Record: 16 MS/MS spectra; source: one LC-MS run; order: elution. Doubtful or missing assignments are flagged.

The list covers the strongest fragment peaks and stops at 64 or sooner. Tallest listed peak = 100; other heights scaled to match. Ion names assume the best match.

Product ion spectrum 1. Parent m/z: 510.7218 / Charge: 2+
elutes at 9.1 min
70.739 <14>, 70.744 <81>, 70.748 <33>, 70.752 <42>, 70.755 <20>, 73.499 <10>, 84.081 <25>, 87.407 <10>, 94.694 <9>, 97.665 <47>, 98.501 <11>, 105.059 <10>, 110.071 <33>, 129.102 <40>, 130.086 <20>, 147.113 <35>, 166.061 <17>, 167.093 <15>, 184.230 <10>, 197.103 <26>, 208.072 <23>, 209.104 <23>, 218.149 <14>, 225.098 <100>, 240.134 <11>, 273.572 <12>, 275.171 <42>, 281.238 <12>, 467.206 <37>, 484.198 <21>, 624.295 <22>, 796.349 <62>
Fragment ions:
147.113  y1 +K
218.149  y2 +A
275.171  y3 +G
624.295  y6 +SFD
796.349  y8 +GD
467.206  y9++ +H
225.098  b2 +SH
129.102  y1-H2O
130.086  y1-NH3
197.103  a2
84.081  immonium K-NH3
110.071  immonium H
Peptide call: SHGDSFDGAK
Est. probability: 95%
Modifications: none | Precursor mass error: -1.8 ppm | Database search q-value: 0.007

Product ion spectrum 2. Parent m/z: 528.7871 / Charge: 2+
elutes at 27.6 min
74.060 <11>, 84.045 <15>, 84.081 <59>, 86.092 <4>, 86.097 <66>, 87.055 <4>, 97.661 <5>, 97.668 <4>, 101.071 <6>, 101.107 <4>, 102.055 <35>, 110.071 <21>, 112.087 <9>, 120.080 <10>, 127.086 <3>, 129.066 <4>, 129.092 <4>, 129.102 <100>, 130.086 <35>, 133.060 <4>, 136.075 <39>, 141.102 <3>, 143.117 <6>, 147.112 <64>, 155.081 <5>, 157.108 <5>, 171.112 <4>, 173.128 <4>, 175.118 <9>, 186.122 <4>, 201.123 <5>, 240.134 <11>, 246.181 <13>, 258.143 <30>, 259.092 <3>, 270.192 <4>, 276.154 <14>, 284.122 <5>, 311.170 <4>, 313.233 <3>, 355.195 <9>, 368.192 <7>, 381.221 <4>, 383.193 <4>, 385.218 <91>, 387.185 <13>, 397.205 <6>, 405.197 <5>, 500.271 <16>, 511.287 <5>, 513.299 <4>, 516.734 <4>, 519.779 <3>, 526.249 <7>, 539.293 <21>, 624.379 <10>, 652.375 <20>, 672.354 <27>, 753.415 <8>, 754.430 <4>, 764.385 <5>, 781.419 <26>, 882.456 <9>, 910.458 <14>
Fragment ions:
147.112  y1 +K
276.154  y2 +E
405.197  y3 +E
672.354  y6 +PGI
270.192  b2 +RI
385.218  b3 +D
539.293  b5 +PG
652.375  b6 +I
781.419  b7 +E
910.458  b8 +E
129.102  y1-H2O
130.086  y1-NH3
258.143  y2-H2O
387.185  y3-H2O
500.271  y4-H2O
882.456  y8-H2O
368.192  b3-NH3
764.385  b7-NH3
624.379  a6
519.779  parent-H2O++
127.086  int(PG-CO)
143.117  int(GI-CO)
155.081  int(PG)
171.112  int(GI)
259.092  int(EE)
383.193  int(IDPG)
397.205  int(PGIE)
526.249  int(PGIEE)
84.045  immonium E-H2O
84.081  immonium K-NH3
86.097  immonium L/I
101.107  immonium K
102.055  immonium E
112.087  immonium R-NH3
Peptide call: RIDPGIEEK
Est. probability: 95%
Modifications: none | Precursor mass error: -1.4 ppm | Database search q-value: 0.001

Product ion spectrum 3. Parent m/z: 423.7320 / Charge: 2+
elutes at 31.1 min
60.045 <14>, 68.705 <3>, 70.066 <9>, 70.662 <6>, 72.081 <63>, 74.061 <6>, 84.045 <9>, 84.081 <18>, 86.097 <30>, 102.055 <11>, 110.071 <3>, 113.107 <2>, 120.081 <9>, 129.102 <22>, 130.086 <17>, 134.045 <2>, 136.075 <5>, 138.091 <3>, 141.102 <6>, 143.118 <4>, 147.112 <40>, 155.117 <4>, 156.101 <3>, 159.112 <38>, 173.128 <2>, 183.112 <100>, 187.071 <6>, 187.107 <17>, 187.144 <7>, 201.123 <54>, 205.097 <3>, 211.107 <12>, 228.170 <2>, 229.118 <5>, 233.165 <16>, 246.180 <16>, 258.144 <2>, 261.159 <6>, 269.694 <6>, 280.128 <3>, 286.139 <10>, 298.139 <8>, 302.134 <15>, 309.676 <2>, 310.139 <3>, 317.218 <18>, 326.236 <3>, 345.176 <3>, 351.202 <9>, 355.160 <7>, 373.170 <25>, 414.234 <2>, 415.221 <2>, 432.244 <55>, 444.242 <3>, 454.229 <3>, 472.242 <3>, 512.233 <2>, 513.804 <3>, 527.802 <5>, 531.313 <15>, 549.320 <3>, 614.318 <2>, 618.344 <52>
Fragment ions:
147.112  y1 +K
246.180  y2 +V
317.218  y3 +A
432.244  y4 +D
531.313  y5 +V
618.344  y6 +S
309.676  y6++
229.118  b2 +EV
415.221  b4 +SV
129.102  y1-H2O
130.086  y1-NH3
228.170  y2-H2O
414.234  y4-H2O
211.107  b2-H2O
298.139  b3-H2O
512.233  b5-H2O
102.055  a1
201.123  a2
159.112  int(VS-CO)
187.071  int(DA)
187.107  int(VS)
286.139  int(VDA)
302.134  int(SVD)
373.170  int(SVDA)
60.045  immonium S
72.081  immonium V
84.045  immonium E-H2O
84.081  immonium K-NH3
Peptide call: EVSVDAVK
Est. probability: 95%
Modifications: none | Precursor mass error: -0.0 ppm | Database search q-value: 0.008

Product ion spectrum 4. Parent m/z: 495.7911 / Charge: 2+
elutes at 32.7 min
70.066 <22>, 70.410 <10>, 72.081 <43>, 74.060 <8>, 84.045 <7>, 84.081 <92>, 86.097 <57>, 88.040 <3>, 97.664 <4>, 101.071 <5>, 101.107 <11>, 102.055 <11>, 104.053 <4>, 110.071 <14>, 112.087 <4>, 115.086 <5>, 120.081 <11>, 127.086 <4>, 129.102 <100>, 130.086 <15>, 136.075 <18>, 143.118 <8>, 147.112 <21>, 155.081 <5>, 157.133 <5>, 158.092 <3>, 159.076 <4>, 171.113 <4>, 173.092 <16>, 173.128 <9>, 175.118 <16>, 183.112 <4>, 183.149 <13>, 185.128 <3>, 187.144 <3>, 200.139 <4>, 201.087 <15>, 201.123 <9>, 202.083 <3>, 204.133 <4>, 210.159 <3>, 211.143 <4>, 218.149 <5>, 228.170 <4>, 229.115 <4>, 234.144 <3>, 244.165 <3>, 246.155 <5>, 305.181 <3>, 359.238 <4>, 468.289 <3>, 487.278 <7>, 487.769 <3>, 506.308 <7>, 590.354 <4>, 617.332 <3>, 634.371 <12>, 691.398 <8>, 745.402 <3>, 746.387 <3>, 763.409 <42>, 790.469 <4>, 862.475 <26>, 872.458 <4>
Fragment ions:
175.118  y1 +R
246.155  y2 +A
359.238  y3 +I
506.308  y4 +F
634.371  y5 +Q
763.409  y6 +E
862.475  y7 +V
228.170  b2 +KV
158.092  y1-NH3
617.332  y5-NH3
745.402  y6-H2O
746.387  y6-NH3
210.159  b2-H2O
211.143  b2-NH3
101.107  a1
487.278  parent-NH3++
72.081  immonium V
84.045  immonium E-H2O
84.081  immonium K-NH3
86.097  immonium L/I
101.071  immonium Q
102.055  immonium E
112.087  immonium R-NH3
120.081  immonium F
Peptide call: KVEQFIAR
Est. probability: 99%
Modifications: none | Precursor mass error: +1.8 ppm | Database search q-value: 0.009

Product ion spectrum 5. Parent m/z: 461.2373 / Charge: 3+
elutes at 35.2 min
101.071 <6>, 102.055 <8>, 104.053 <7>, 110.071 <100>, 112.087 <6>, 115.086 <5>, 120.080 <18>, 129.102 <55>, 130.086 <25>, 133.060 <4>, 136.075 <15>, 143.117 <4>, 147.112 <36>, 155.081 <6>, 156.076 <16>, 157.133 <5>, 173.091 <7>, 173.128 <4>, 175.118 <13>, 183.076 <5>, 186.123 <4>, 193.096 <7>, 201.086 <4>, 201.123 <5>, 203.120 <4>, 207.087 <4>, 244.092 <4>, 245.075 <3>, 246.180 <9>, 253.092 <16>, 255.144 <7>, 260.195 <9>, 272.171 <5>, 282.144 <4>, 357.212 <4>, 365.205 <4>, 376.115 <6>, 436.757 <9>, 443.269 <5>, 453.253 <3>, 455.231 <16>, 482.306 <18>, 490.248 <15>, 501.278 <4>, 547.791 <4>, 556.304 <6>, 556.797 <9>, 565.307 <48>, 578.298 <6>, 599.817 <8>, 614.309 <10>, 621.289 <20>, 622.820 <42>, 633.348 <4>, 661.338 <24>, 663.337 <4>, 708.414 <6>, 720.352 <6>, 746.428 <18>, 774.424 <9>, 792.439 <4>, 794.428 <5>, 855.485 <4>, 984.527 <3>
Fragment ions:
175.118  y1 +R
272.171  y2 +P
482.306  y4 +PL
436.757  y7++ +FSR
501.278  y8++ +E
565.307  y9++ +Q
622.820  y10++ +D
253.092  b2 +HD
255.144  y2-NH3
708.414  y6-NH3
855.485  y7-NH3
984.527  y8-NH3
556.304  y9-H2O++
556.797  y9-NH3++
614.309  y10-NH3++
455.231  parent-H2O+++
244.092  int(DQ)
101.071  immonium Q
102.055  immonium E
110.071  immonium H
112.087  immonium R-NH3
120.080  immonium F
Peptide call: HDQEFSRPLPR
Est. probability: 99%
Modifications: none | Precursor mass error: +0.2 ppm | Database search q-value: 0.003

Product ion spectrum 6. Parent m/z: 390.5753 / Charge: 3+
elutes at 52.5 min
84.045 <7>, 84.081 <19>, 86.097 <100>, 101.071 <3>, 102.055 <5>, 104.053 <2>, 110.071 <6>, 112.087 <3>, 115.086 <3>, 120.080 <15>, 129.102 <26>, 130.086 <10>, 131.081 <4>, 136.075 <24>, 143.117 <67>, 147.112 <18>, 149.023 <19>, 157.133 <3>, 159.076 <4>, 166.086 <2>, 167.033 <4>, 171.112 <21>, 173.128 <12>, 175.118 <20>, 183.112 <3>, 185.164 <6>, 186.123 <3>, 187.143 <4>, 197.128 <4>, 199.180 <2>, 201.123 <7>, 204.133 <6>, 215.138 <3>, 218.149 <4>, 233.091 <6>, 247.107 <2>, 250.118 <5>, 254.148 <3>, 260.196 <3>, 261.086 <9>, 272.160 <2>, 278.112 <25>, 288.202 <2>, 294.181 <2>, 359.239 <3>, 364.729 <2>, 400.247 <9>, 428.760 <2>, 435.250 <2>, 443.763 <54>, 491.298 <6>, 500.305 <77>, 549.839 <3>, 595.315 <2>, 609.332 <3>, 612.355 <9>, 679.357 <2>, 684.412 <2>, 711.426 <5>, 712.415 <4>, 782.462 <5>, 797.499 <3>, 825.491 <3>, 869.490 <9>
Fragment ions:
175.118  y1 +R
288.202  y2 +L
359.239  y3 +A
364.729  y6++ +VNR
400.247  y7++ +A
443.763  y8++ +S
500.305  y9++ +I
549.839  y10++ +V
171.112  b2 +AV
612.355  y5-NH3
711.426  y6-NH3
782.462  y7-NH3
869.490  y8-NH3
435.250  y8-NH3++
491.298  y9-H2O++
143.117  a2
131.081  int(SA-CO)
159.076  int(SA)
173.128  int(IS-CO)
183.112  int(IS-H2O)
201.123  int(IS)
254.148  int(ISA-H2O)
272.160  int(ISA)
86.097  immonium L/I
112.087  immonium R-NH3
Peptide call: AVISAVNRALR
Est. probability: 99%
Modifications: none | Precursor mass error: +0.0 ppm | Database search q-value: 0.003

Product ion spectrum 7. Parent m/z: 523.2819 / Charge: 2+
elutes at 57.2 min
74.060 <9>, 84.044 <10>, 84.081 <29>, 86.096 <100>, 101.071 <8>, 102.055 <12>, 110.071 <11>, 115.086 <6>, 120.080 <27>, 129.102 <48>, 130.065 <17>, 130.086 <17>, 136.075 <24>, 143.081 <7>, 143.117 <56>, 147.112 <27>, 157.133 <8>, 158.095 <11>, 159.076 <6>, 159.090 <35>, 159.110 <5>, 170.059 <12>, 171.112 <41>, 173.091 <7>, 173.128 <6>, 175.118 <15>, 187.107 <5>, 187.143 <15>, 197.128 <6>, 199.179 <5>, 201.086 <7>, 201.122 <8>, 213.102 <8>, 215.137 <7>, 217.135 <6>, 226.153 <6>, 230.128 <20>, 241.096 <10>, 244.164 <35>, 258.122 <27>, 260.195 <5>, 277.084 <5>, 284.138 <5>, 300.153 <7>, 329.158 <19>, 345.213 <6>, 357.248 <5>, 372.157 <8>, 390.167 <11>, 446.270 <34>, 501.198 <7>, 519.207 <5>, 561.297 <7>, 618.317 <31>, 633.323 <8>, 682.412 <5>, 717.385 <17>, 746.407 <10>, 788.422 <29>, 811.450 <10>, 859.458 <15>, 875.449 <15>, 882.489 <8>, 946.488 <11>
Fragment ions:
147.112  y1 +K
244.164  y2 +P
357.248  y3 +L
633.323  y5 +M(+15.99)E
746.407  y6 +L
875.449  y7 +E
946.488  y8 +A
171.112  b2 +VA
300.153  b3 +E
129.102  y1-H2O
130.086  y1-NH3
226.153  y2-H2O
682.412  y6-CH4SO
811.450  y7-CH4SO
882.489  y8-CH4SO
143.117  a2
372.157  int(ELM(+15.99)-H2O)
390.167  int(ELM(+15.99))
519.207  int(ELM(+15.99)E)
84.044  immonium E-H2O
84.081  immonium K-NH3
86.096  immonium L/I
102.055  immonium E
Peptide call: VAELM(+15.99)ELPK
Est. probability: 95%
Modifications: oxidation on M5 | Precursor mass error: -3.1 ppm | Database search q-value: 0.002

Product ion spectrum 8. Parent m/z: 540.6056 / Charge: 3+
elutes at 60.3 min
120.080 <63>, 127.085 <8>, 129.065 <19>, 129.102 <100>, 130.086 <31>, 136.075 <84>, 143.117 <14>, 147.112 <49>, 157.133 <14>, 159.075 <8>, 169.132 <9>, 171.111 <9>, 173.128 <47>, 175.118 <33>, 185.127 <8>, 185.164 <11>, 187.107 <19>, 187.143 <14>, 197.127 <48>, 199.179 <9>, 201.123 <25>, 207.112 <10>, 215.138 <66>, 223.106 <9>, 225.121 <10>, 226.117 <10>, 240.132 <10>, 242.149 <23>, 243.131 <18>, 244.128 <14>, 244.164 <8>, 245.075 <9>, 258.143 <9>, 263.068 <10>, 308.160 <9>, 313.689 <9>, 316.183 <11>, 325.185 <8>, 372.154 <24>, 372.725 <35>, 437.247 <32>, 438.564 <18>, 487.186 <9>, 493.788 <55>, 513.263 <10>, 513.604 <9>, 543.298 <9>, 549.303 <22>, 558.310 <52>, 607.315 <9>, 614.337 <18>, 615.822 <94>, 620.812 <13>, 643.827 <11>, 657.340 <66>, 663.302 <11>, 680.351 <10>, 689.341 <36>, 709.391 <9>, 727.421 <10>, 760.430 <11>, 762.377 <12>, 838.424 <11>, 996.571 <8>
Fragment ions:
175.118  y1 +R
316.183  y5++
372.725  y6++ +I
437.247  y7++ +E
493.788  y8++ +L
558.310  y9++ +E
615.822  y10++ +D
689.341  y11++ +M(+15.99)
243.131  b2 +EI
543.298  y4-NH3
614.337  y5-NH3
727.421  y6-NH3
549.303  y9-H2O++
607.315  y10-NH3++
657.340  y11-CH4SO++
225.121  b2-H2O
372.154  b3-H2O
487.186  b4-H2O
215.138  a2
Peptide call: EIM(+15.99)DELEIAQTRR
Est. probability: 99%
Modifications: oxidation on M3 | Precursor mass error: -2.2 ppm | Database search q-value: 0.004

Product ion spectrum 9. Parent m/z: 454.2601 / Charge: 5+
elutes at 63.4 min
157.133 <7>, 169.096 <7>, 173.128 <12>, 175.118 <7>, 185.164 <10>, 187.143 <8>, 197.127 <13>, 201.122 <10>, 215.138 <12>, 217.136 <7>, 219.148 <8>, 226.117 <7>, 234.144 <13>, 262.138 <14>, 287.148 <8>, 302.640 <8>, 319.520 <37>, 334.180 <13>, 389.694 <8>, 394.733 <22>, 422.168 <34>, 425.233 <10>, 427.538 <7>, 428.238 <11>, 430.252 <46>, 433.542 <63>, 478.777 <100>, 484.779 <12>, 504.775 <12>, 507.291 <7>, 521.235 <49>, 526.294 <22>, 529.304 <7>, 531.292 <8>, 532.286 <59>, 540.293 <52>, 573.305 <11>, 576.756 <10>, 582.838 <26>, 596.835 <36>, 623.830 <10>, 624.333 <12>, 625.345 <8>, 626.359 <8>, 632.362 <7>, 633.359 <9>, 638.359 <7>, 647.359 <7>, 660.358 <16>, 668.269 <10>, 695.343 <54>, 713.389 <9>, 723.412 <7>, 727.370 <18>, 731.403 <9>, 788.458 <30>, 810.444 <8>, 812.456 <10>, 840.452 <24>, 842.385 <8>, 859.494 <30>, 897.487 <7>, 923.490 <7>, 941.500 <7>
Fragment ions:
234.144  y2 +SK
788.458  y7
394.733  y7++
859.494  y8 +A
430.252  y8++
478.777  y9++ +P
319.520  y9+++
529.304  y10++ +T
504.775  b9-H2O++
540.293  b10-H2O++
596.835  b11-H2O++
647.359  b12-H2O++
731.403  b14-H2O++
215.138  a2
226.117  int(PAG)
Peptide call: EIKPSESRVALTPAGVRELSK
Est. probability: 90%
Modifications: none | Precursor mass error: -0.2 ppm | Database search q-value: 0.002

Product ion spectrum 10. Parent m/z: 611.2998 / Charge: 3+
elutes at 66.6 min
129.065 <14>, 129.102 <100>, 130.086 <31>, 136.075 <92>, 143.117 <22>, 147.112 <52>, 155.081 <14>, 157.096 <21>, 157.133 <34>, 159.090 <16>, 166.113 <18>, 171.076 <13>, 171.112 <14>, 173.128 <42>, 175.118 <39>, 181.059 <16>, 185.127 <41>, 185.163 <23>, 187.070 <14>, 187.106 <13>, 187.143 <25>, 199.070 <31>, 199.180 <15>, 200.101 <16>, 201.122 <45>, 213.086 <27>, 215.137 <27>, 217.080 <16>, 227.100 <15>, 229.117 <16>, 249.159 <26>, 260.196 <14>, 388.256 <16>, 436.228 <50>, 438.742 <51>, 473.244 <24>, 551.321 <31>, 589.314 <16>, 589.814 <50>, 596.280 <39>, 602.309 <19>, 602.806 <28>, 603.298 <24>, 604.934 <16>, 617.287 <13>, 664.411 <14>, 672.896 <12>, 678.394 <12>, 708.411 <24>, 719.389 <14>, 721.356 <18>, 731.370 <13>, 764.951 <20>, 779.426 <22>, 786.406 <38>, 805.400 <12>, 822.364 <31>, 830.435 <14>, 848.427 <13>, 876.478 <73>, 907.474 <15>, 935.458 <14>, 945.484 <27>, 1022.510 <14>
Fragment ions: no assignments
Peptide call: unassigned

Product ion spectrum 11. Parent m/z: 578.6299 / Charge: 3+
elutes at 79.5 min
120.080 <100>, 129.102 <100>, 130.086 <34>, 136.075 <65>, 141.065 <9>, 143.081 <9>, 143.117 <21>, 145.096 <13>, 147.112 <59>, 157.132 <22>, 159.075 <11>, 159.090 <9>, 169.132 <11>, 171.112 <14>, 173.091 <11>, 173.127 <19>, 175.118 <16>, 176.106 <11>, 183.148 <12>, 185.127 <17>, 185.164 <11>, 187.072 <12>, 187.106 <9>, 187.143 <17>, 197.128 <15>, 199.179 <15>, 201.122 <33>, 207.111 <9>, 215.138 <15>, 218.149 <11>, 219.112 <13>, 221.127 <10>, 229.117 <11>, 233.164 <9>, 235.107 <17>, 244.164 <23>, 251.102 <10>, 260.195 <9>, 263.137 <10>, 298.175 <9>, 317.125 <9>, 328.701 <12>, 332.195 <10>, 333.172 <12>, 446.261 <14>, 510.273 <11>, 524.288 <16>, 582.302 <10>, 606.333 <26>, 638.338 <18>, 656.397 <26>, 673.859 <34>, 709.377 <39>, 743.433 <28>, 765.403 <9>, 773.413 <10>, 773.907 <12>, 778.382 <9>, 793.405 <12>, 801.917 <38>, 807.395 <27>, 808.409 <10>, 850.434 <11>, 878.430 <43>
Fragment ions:
175.118  y1 +R
778.382  y7
524.288  y9++ +RL
638.338  y11++ +LD
673.859  y12++ +A
709.377  y13++ +A
773.413  y14++ +Q
801.917  y15++ +G
317.125  b3 +MGQ
793.405  y15-NH3++
120.080  immonium F
Peptide call: MGQAALDRLGNGEFVR
Est. probability: 99%
Modifications: none | Precursor mass error: -0.0 ppm | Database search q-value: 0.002

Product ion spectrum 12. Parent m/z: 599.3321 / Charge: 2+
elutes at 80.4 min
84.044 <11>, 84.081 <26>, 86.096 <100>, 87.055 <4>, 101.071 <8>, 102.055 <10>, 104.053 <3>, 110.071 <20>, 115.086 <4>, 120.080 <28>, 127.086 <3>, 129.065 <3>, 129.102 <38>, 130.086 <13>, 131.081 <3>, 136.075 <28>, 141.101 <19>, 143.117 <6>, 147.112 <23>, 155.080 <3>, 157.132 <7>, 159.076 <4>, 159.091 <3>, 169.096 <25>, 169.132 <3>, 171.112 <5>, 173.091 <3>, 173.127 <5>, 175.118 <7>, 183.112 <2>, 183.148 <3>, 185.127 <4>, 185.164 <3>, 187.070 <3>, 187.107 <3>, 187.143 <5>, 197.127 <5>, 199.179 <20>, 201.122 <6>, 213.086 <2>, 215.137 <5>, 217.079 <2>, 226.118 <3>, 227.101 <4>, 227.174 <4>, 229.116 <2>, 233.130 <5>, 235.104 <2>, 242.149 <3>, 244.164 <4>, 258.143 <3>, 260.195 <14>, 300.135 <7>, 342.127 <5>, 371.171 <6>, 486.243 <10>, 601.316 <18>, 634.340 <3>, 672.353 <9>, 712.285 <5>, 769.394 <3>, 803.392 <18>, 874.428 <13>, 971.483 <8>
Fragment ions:
147.112  y1 +K
260.195  y2 +I
601.316  y5 +PED
672.353  y6 +A
803.392  y7 +M
874.428  y8 +A
971.483  y9 +P
486.243  y9++
227.174  b2 +LI
129.102  y1-H2O
130.086  y1-NH3
199.179  a2
141.101  int(PA-CO)
169.096  int(PA)
201.122  int(DI-CO)
227.101  int(PE)
229.116  int(DI)
300.135  int(PAM)
342.127  int(PED)
371.171  int(PAMA)
84.044  immonium E-H2O
84.081  immonium K-NH3
86.096  immonium L/I
102.055  immonium E
104.053  immonium M
Peptide call: LIPAMAPEDIK
Est. probability: 95%
Modifications: none | Precursor mass error: +1.8 ppm | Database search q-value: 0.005

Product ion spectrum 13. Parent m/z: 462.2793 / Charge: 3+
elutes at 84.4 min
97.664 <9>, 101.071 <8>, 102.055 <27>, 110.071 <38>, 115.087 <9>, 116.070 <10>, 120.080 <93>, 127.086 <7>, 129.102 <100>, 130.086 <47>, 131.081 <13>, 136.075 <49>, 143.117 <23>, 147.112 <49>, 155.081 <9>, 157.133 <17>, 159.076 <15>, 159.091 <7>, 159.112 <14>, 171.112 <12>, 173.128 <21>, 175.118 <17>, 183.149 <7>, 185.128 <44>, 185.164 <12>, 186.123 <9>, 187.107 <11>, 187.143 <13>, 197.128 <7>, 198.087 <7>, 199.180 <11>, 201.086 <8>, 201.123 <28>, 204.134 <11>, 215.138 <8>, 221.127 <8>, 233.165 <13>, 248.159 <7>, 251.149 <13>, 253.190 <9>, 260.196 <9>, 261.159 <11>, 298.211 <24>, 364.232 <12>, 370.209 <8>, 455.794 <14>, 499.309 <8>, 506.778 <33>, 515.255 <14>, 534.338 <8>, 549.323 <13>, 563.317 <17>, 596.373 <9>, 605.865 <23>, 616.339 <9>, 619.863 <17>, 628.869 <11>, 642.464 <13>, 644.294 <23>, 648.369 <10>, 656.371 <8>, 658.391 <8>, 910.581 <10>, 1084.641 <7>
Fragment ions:
147.112  y1 +K
260.196  y2 +L
187.143  y3++ +L
642.464  y5 +LR
515.255  b5
644.294  b6 +E
506.778  b9++ +VLR
563.317  b10++ +L
619.863  b11++ +L
129.102  y1-H2O
130.086  y1-NH3
102.055  immonium E
Peptide call: SRDVGEVLRLLK
Est. probability: 80%

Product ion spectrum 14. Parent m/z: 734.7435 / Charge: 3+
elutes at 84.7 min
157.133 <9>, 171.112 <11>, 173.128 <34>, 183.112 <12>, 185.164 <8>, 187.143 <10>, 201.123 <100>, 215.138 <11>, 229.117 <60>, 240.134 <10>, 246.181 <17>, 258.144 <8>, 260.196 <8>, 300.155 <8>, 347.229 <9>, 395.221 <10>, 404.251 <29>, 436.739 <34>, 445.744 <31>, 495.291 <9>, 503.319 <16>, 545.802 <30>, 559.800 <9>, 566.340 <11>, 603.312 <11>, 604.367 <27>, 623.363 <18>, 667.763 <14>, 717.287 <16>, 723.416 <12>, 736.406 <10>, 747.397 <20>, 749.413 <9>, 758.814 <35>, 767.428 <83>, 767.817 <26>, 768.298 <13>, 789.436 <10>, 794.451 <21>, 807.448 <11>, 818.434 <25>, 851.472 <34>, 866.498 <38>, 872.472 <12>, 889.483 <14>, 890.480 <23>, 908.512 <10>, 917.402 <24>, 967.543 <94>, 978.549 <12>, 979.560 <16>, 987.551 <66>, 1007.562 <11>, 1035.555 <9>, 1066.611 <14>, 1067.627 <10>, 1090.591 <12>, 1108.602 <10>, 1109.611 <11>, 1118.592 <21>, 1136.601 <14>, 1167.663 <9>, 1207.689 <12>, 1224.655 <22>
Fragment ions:
246.181  y2 +VK
347.229  y3 +T
404.251  y4 +G
503.319  y5 +V
604.367  y6 +T
767.428  y7 +Y
866.498  y8 +V
967.543  y9 +T
1066.611  y10 +V
1167.663  y11 +T
987.551  y20++
229.117  b2 +VE
723.416  b7
794.451  b8 +A
851.472  b9 +G
1035.555  b11 +PS
1136.601  b12 +T
749.413  y7-H2O
978.549  y20-H2O++
1118.592  b12-H2O
559.800  b12-H2O++
201.123  a2
1007.562  a11
1108.602  a12
240.134  int(TVG-H2O)
258.144  int(TVG)
566.340  int(PGRAIA)
1109.611  a12 M+1
Peptide call: VEPGRAIAGPSTVTVYTVGTVK
Est. probability: 99%
Modifications: none | Precursor mass error: +1.4 ppm | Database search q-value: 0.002

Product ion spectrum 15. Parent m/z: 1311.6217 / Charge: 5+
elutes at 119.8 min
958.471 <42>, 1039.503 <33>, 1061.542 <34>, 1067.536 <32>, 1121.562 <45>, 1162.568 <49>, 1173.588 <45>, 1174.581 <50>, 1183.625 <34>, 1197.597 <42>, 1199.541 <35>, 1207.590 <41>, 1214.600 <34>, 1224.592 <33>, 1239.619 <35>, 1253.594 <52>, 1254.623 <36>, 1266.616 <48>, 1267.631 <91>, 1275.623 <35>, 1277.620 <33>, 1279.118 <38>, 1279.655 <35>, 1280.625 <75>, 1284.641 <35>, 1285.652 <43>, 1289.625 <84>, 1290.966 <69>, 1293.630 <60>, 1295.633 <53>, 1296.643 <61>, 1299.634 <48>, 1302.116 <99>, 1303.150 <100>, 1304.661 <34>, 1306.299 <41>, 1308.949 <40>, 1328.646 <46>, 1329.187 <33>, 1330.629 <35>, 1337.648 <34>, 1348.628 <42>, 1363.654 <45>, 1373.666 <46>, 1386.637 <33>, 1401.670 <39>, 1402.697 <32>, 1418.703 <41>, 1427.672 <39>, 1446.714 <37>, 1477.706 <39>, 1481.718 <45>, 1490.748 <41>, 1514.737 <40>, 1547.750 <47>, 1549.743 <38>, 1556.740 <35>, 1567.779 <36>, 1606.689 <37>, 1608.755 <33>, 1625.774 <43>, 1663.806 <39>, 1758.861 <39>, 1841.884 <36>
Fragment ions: no assignments
Peptide call: unknown

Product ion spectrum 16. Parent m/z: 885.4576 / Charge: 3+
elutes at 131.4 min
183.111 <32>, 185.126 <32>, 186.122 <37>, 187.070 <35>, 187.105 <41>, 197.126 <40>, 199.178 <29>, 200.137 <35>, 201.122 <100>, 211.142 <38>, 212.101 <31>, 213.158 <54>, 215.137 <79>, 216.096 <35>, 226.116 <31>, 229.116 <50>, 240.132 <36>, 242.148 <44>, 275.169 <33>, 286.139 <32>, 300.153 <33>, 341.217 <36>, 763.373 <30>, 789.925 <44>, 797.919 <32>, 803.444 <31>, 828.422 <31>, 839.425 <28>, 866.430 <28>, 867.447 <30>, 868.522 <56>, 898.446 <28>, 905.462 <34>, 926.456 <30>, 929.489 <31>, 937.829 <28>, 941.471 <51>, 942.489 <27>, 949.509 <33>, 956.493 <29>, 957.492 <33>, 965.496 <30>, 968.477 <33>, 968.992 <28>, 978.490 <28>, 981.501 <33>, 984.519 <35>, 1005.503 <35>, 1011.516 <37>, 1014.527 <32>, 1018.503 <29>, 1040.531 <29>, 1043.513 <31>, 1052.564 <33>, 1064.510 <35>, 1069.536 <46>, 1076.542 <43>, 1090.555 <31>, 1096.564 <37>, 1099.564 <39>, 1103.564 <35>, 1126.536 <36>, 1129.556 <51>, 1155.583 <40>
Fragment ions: no assignments
Peptide call: not identified

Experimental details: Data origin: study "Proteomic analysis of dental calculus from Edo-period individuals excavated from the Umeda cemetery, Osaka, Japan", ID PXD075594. Experimental condition: organism: Homo sapiens; material: dental calculus (archaeological). The enzyme used for digestion was trypsin. MS/MS on Q Exactive Plus, fragmentation by HCD.